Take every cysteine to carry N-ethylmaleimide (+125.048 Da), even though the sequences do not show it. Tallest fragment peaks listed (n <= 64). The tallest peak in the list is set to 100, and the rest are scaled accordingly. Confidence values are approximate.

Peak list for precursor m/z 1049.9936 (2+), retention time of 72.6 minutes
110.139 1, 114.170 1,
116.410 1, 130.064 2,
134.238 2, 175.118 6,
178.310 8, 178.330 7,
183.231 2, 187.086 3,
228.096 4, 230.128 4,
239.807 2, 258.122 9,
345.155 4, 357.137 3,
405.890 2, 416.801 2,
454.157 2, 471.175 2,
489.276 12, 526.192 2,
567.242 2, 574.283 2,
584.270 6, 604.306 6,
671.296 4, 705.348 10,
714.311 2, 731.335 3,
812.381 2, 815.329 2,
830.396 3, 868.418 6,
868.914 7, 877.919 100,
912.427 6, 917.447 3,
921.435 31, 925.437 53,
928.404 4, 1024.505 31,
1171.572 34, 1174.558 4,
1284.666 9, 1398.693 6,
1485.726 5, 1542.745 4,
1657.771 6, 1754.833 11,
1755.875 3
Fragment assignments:
y1 175.118
y4 489.276
y5 604.306
y6 705.348
y7 868.418
y8 925.437
y9 1024.505
y10 1171.572
y11 1284.666
y12 1398.693
y13 1485.726
y14 1542.745
y15 1657.771
y16 1754.833
y16 2+ 877.919
y17 2+ 921.435
b2 258.122
b3 345.155
b8 815.329
b9 928.404
b11 1174.558
y16-H2O 2+ 868.914
y17-H2O 2+ 912.427
a2 230.128
int(SPDG) 357.137
int(PDGSNL) 584.270
Candidate sequences:
* AWSPDGSNLFVGYTDSQVR, almost certain
Modifications: none
Elemental formula: C93H135N25O31
Theoretical neutral mass: 2097.9756 Da
Mass error: -1.4 ppm
Matched intensity: 85%
Bond coverage: 15 of 18
Specificity: one end was not made by the enzyme

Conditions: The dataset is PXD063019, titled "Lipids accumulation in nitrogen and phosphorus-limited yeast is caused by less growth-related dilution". Species listed for the study: Yarrowia lipolytica and Rhodotorula toruloides. Protease for the digest: trypsin. Fragmented by HCD.